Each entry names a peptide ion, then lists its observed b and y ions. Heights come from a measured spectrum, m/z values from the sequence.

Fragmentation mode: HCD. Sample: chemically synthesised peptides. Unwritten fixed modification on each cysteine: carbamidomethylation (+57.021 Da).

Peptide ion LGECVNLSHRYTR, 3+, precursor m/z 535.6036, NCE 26
[171.113, 104] b2
[175.119, 74] y1
[300.155, 65] b3
[410.215, 75] y6^2
[523.778, 189] y8^2
[573.312, 173] y9^2
[653.328, 372] y10^2
[717.849, 346] y11^2
[746.360, 1000] y12^2

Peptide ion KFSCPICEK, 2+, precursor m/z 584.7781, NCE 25
[147.113, 131] y1
[276.155, 80] y2
[276.171, 215] b2
[363.203, 49] b3
[367.189, 8] b6^2
[403.680, 22] y6^2
[436.186, 200] y3
[447.196, 13] y7^2
[447.204, 13] b7^2
[511.725, 16] b8^2
[520.731, 55] y8^2
[523.233, 113] b4
[549.270, 20] y4
[646.323, 378] y5
[733.370, 130] b6
[806.354, 176] y6
[893.386, 1000] y7
[893.401, 1000] b7
[1022.443, 167] b8
[1040.454, 918] y8

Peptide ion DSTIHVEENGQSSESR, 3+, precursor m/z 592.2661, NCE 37
[175.119, 110] y1
[203.066, 83] b2
[239.616, 13] y4^2
[262.151, 452] y2
[283.132, 12] y5^2
[304.114, 50] b3
[391.194, 174] y3
[417.198, 13] b4
[478.226, 406] y4
[541.741, 21] b10^2
[554.257, 252] b5
[565.258, 1000] y5
[653.325, 153] b6
[679.800, 19] y12^2
[693.316, 119] y6
[736.342, 10] y13^2
[750.338, 131] y7
[782.368, 150] b7
[864.381, 29] y8
[911.411, 121] b8
[993.423, 19] y9
[1025.453, 21] b9
[1082.475, 59] b10
[1122.466, 26] y10
[1221.534, 16] y11

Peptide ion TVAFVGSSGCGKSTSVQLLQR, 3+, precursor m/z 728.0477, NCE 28
[175.119, 45] y1
[201.123, 440] b2
[272.160, 310] b3
[303.178, 45] y2
[416.262, 66] y3
[419.229, 131] b4
[518.297, 26] b5
[529.346, 44] y4
[575.319, 10] b6
[580.343, 10] y10^2
[608.854, 17] y11^2
[657.404, 89] y5
[688.869, 21] y12^2
[717.380, 87] y13^2
[760.896, 100] y14^2
[804.412, 130] y15^2
[806.404, 8] b9
[832.923, 1000] y16^2
[843.505, 62] y7
[882.457, 596] y17^2
[944.552, 61] y8
[955.991, 327] y18^2
[991.510, 843] y19^2
[1031.584, 161] y9
[1041.044, 10] y20^2
[1216.701, 41] y11
[1376.731, 9] y12
[1433.753, 14] y13
[1520.785, 10] y14
[1664.839, 12] y16

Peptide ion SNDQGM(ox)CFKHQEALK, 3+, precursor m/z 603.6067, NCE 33
[147.113, 606] y1
[202.082, 859] b2
[260.197, 278] y2
[317.109, 526] b3
[331.234, 325] y3
[363.201, 126] y6^2
[427.248, 54] y7^2
[460.277, 197] y4
[580.798, 200] y9^2
[588.335, 271] y5
[654.315, 116] y10^2
[682.826, 1000] y11^2
[725.394, 565] y6
[746.855, 335] y12^2
[804.369, 882] y13^2
[853.489, 71] y7
[861.390, 53] y14^2
[1000.557, 151] y8
[1160.588, 98] y9
[1364.645, 78] y11

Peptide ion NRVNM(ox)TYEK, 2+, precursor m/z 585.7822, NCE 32
[147.113, 1000] y1
[271.151, 69] b2
[276.155, 339] y2
[316.153, 143] b5^2
[366.677, 138] b6^2
[439.219, 176] y3
[448.208, 71] b7^2
[450.710, 53] y7^2
[484.263, 107] b4
[540.266, 175] y4
[631.298, 176] b5
[732.346, 325] b6
[895.409, 375] b7
[1024.452, 383] b8

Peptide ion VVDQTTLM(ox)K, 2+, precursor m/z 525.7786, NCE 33
[147.113, 63] y1
[199.144, 462] b2
[294.148, 309] y2
[314.171, 84] b3
[369.197, 17] y6^2
[407.232, 157] y3
[426.710, 10] y7^2
[476.244, 11] y8^2
[508.280, 181] y4
[609.328, 277] y5
[737.386, 162] y6
[852.413, 1000] y7
[951.482, 195] y8

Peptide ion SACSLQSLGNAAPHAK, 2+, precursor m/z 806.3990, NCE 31
[319.107, 92] b3
[452.262, 1000] y4
[519.223, 125] b5
[523.299, 128] y5
[594.336, 117] y6
[765.400, 776] y8
[878.484, 136] y9
[965.516, 854] y10
[1093.575, 476] y11
[1293.691, 146] y13

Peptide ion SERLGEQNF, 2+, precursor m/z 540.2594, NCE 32
[166.086, 551] y1
[217.082, 162] b2
[280.129, 270] y2
[336.669, 109] b6^2
[373.183, 405] b3
[400.698, 157] b7^2
[408.188, 25] y3
[457.720, 64] b8^2
[486.267, 255] b4
[543.289, 261] b5
[672.331, 1000] b6
[707.336, 11] y6
[800.390, 893] b7
[863.437, 84] y7
[914.433, 470] b8
[992.480, 4] y8

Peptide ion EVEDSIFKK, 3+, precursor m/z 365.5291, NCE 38
[147.113, 840] y1
[211.642, 57] y3^2
[229.118, 73] b2
[275.208, 928] y2
[369.213, 41] y6^2
[422.276, 1000] y3
[433.735, 41] y7^2
[535.360, 152] y4
[622.392, 182] y5
[737.419, 55] y6

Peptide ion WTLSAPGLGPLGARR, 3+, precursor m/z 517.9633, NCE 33
[175.119, 192] y1
[288.134, 94] b2
[335.211, 12] y6^2
[363.722, 46] y7^2
[420.264, 19] y8^2
[448.775, 52] y9^2
[497.301, 762] y10^2
[532.820, 231] y11^2
[576.336, 694] y12^2
[632.878, 1000] y13^2
[683.402, 594] y14^2
[726.437, 35] y7
[993.595, 12] y10